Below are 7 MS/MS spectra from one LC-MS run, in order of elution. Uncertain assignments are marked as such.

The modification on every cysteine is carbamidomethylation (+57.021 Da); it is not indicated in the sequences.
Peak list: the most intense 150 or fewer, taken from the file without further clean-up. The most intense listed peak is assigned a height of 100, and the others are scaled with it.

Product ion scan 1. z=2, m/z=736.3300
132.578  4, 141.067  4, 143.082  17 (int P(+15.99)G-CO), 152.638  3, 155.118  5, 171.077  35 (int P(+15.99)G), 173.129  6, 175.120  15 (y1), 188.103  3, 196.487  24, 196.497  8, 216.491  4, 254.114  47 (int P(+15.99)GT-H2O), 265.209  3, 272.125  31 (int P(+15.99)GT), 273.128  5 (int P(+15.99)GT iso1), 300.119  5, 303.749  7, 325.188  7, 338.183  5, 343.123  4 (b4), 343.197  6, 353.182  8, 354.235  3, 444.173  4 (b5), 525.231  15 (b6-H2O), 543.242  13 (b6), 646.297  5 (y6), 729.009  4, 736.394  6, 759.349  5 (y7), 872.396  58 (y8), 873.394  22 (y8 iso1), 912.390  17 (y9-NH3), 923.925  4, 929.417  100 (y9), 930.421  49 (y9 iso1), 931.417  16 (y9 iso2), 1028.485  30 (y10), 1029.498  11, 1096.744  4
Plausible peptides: {"GDP(+15.99)GTVGP(+15.99)P(+15.99)GPMGER": "moderate"}

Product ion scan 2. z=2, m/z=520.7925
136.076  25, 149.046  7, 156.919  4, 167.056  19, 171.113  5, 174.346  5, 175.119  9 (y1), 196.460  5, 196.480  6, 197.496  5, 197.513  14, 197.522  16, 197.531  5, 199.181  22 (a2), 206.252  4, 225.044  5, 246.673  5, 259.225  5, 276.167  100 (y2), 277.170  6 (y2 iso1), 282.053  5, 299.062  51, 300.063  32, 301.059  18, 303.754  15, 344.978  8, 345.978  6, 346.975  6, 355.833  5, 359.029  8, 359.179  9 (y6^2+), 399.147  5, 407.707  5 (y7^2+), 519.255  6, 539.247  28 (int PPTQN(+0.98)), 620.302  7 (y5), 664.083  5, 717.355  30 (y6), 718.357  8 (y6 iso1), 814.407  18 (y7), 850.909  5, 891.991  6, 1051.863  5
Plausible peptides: {"LLPPTQN(+0.98)TR": "very high"}
Precursor error: +4.1 ppm
Intensity explained: 43%
Bonds covered: 5 of 8
Source protein: Collagen alpha-1(VI) chain (COL6A1, A0A3Q2KM06)
Protein's organism: Equus caballus

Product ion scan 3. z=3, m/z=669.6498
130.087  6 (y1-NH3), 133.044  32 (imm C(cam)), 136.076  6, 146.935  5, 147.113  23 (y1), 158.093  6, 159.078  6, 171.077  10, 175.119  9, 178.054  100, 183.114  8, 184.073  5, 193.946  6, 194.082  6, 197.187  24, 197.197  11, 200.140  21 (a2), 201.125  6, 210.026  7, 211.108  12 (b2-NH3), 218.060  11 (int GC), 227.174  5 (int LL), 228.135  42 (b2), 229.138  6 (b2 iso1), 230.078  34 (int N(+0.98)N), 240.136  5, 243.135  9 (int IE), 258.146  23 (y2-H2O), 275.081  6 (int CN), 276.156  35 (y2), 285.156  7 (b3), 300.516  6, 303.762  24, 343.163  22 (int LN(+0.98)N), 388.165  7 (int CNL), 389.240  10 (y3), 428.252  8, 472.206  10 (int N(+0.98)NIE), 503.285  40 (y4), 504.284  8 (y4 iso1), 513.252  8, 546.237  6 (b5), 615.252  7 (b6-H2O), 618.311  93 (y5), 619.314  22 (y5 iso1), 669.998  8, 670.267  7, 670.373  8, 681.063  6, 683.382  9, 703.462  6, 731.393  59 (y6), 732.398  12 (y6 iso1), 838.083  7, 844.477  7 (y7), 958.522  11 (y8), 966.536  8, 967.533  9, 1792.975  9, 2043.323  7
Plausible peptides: {"VQGCTSQAGCNLLN(+0.98)NIEK": "high", "VQGCTSQAGCNLLNN(+0.98)IEK": "very low"}
Same sequence; the site is what is uncertain.
Precursor error: +3.9 ppm
Intensity explained: 62%
Bonds covered: 11 of 17

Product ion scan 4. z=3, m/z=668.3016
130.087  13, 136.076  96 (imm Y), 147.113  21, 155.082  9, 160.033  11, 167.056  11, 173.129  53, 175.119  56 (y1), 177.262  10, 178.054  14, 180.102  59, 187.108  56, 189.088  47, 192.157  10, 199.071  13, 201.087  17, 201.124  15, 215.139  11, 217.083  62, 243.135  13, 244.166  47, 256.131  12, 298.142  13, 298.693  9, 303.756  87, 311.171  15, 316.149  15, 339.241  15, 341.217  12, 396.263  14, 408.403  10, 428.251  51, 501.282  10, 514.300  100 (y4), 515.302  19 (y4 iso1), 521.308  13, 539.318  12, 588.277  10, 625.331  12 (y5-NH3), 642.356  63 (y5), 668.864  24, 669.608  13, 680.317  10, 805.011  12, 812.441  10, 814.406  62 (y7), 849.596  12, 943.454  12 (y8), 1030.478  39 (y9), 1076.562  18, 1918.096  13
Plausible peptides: {"YGYTGVAEMSEGDQPLER picked at isotope +1": "high"}
Intensity explained: 34%
Bonds covered: 6 of 17

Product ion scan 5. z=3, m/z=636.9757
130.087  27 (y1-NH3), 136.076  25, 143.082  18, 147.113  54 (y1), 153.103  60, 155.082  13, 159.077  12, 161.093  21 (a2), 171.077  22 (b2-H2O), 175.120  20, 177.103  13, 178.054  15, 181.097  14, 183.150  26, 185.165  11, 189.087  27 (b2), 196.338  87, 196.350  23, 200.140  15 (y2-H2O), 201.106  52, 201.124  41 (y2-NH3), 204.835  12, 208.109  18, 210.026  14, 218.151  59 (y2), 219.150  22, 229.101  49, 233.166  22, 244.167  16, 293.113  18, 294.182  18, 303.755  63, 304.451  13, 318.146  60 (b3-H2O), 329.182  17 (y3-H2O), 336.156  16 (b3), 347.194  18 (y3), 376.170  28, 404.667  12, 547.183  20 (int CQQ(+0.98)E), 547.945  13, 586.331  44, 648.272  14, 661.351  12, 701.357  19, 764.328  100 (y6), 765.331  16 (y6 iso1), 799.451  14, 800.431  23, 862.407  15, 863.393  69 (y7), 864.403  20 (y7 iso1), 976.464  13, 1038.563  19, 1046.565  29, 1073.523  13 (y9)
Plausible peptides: {"STFLGDTGGPLVCQQ(+0.98)EAK": "low", "STFLGDTGGPLVCQ(+0.98)QEAK": "low"}
Same sequence; the site is what is uncertain.
Source protein: Cathepsin G (CTSG, A0A5F5PKL6)
Protein's organism: Equus caballus

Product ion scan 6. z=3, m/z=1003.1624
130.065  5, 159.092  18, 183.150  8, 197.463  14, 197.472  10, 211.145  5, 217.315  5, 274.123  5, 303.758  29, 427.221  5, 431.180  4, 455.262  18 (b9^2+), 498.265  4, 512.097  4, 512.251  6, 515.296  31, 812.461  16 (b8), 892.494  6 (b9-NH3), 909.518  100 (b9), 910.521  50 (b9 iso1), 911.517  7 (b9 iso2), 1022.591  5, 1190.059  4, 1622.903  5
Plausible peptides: {"AKSRVVGNPFDSQTEQGPQVDETQFNK picked at isotope +1": "low"}

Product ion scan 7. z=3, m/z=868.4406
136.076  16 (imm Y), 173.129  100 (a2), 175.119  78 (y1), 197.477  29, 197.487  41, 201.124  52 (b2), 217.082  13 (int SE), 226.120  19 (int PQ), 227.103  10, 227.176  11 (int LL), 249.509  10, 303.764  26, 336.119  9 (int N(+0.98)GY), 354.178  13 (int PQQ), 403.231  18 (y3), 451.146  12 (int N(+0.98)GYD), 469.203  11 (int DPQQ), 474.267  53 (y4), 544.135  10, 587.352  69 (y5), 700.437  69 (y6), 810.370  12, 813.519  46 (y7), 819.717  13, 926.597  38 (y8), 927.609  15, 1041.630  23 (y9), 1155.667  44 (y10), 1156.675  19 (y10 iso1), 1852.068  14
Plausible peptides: {"SISEN(+0.98)GYDPQQNLNDLLLLALDR picked at isotope +1": "moderate", "SISENGYDPQQN(+0.98)LNDLLLLALDR picked at isotope +1": "very low"}

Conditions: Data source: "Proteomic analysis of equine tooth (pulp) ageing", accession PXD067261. This one is from Equus caballus. Sample conditions: material: dental pulp of cheek tooth; extract: guanidine hydrochloride extract. The proteins underwent trypsin digestion. Spectra from Q Exactive HF.